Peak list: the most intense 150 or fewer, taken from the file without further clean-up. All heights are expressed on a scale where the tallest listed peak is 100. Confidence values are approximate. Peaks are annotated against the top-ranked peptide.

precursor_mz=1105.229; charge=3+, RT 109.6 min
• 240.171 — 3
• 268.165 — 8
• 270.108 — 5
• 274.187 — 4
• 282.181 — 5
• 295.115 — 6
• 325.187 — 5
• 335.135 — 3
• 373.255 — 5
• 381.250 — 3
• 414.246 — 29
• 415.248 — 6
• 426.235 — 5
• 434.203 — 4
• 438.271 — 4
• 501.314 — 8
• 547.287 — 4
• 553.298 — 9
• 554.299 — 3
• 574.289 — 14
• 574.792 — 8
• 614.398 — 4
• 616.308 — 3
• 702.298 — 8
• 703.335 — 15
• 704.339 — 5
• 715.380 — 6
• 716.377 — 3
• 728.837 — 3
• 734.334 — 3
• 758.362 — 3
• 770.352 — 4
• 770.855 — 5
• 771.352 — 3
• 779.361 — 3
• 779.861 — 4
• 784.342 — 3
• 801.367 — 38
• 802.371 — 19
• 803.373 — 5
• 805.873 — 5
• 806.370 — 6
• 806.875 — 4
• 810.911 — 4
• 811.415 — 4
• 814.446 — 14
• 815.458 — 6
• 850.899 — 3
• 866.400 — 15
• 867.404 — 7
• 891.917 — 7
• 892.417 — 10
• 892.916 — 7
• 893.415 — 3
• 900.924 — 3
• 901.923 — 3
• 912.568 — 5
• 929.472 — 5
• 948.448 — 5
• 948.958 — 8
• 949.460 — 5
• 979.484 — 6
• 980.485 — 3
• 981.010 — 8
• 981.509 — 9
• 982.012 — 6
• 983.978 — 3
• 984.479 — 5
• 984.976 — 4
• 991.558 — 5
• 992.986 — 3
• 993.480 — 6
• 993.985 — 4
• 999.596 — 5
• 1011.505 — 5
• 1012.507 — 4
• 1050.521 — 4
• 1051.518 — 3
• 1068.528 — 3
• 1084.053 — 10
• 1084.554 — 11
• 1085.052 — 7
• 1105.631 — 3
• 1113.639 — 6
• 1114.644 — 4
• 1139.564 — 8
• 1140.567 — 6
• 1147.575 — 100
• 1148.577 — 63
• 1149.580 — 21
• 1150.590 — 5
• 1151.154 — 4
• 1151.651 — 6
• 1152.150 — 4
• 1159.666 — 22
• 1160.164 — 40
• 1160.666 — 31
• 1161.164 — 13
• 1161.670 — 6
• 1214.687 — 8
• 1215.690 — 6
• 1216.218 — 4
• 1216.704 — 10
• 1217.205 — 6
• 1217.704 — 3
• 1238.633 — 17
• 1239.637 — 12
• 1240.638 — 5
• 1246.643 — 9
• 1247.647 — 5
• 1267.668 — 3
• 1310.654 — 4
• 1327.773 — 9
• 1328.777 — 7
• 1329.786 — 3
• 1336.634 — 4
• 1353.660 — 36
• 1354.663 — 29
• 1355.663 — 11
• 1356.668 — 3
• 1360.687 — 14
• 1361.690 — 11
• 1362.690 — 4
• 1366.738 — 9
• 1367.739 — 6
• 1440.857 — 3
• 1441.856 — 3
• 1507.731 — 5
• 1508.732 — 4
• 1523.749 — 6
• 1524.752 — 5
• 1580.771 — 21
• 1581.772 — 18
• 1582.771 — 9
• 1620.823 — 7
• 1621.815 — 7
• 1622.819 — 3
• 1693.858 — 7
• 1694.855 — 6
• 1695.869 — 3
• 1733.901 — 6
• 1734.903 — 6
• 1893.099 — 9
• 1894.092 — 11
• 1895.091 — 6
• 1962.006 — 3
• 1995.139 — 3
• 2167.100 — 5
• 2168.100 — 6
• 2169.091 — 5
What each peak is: 414.246 y4, 616.308 y6 +SD, 703.335 y7 +S, 866.400 y8 +Y, 979.484 y9 +L, 1050.521 y10 +A, 1147.575 y11 +P, 574.289 y11^2, 1246.643 y12 +V, 1360.687 y13 +N, 1523.749 y14 +Y, 1580.771 y15 +G, 1693.858 y16 +L, 981.010 y19^2 +PGL, 295.115 b2 +(+43.01)-NH, 702.298 b5 +PFY, 801.367 b6 +V, 1011.505 b8 +PL, 1068.528 b9 +G, 1139.564 b10 +A, 1238.633 b11 +V, 1353.660 b12 +D, 1507.731 b14 +PG, 1620.823 b15 +L, 810.911 b15^2, 1733.901 b16 +L, 2167.100 b20, 1084.053 b20^2, 784.342 b6-NH3, 1336.634 b12-NH3, 268.165 int PLG, 270.108 int DPG, 282.181 int PAL, 335.135 int GYN, 381.250 int PGLL, 434.203 int GYNV, 438.271 int PLGAV, 553.298 int PLGAVD, 415.248 y4 M+1, 554.299 int PLGAVD M+1, 574.792 y11^2 M+1, 704.339 y7 M+1, 802.371 b6 M+1, 803.373 b6 M+2, 811.415 b15^2 M+1, 867.404 y8 M+1, 980.485 y9 M+1, 981.509 y19^2 M+1, 982.012 y19^2 M+2, 1012.507 b8 M+1, 1051.518 y10 M+1, 1084.554 b20^2 M+1, 1085.052 b20^2 M+2, 1140.567 b10 M+1, 1148.577 y11 M+1, 1149.580 y11 M+2, 1150.590 y11 M+3, 1239.637 b11 M+1, 1240.638 b11 M+2, 1247.647 y12 M+1, 1354.663 b12 M+1, 1355.663 b12 M+2, 1356.668 b12 M+3, 1361.690 y13 M+1, 1362.690 y13 M+2, 1508.732 b14 M+1, 1524.752 y14 M+1, 1581.772 y15 M+1, 1582.771 y15 M+2, 1621.815 b15 M+1, 1622.819 b15 M+2, 1694.855 y16 M+1, 1695.869 y16 M+2, 1734.903 b16 M+1, 2168.100 b20 M+1, 2169.091 b20 M+2
Peptide: (+43.01)-NHPFYVPLGAVDPGLLGYNVPALYSSDPAAR
Estimated confidence: 99%
Lower-ranked matches: -
PTMs: carbamylation on the N-terminus; Elemental formula: C153H225N39O44; Theoretical neutral mass: 3312.6568 Da; Share of listed intensity explained: 63%; Measured neutral mass: 3312.665 Da; Order taken from the database: N1-H2, P3-Y5, P7-L8, P13-G14, S26-D27, P28-R31

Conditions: The sample was sourced from Homo sapiens. Digestion was done with trypsin. Fragmentation mode: HCD.